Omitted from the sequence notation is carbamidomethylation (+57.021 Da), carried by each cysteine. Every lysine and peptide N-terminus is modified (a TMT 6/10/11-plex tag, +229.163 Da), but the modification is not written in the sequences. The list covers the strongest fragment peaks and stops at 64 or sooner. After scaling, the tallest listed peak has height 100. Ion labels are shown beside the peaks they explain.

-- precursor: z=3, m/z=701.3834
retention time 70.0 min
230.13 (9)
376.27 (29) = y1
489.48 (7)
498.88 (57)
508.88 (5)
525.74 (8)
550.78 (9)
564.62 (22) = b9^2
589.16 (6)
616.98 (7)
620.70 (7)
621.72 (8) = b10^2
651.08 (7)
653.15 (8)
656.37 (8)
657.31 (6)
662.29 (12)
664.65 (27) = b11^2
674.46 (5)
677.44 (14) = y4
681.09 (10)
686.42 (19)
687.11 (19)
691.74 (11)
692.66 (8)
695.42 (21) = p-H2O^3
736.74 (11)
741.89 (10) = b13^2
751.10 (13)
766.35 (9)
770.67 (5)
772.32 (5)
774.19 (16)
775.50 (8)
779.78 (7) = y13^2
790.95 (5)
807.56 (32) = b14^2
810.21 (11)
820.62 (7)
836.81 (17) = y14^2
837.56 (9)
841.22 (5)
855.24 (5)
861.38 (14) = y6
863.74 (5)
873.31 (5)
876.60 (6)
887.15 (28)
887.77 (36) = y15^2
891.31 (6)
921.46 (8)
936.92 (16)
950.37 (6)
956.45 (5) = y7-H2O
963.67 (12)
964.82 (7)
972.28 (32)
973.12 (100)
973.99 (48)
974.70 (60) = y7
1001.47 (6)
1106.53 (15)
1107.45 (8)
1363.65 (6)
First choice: VTNGAFTGEISPGMIK with a sodium ion in place of a proton (+21.982 Da); the site is not settled (strong)

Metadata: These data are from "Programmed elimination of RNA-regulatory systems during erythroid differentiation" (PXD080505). The study covers Homo sapiens and Mus musculus. Protein digestion was performed with trypsin. Tandem mass spectra were obtained by CID. Fragment m/z values are accurate only to about 0.5.